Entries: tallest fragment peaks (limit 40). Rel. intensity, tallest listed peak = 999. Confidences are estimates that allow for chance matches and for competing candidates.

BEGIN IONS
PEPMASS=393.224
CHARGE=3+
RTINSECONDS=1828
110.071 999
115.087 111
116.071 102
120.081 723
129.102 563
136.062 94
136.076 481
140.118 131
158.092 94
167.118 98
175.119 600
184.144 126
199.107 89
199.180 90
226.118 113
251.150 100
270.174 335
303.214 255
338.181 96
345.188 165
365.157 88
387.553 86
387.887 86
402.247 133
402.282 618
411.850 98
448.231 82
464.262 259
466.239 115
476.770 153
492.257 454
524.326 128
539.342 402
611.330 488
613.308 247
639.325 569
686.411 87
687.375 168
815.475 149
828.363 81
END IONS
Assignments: y1 +R = 175.119 | y2 +K = 303.214 | y3 +V = 402.282 | y4 +H = 539.342 | y4²⁺ = 270.174 | y5 +F = 686.411 | b3 +RTS = 345.188 | b4 +F = 492.257 | b5 +F = 639.325 | y1-NH3 = 158.092 | a4 = 464.262 | a5 = 611.330 | precursor-NH3³⁺ = 387.553 | Imm-H = 110.071 | Imm-F = 120.081 | precursor-NH3³⁺+i = 387.887
Best hit: RTSFFHVKR
How sure: secure, 99%
Modified residues: none | Formula: C54H84N18O12 | Explained intensity: 63% | Cleavages seen: 6 of 8 | Protein match: AP-2 complex subunit mu (AP2M1, Q96CW1) | Precursor neutral mass: 1176.650 Da | Order not fixed by the main ion series: R1-S3

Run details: Organism(s): Homo sapiens. No protease was used to prepare these peptides. Recorded with HCD fragmentation (instrument: Orbitrap Fusion Lumos).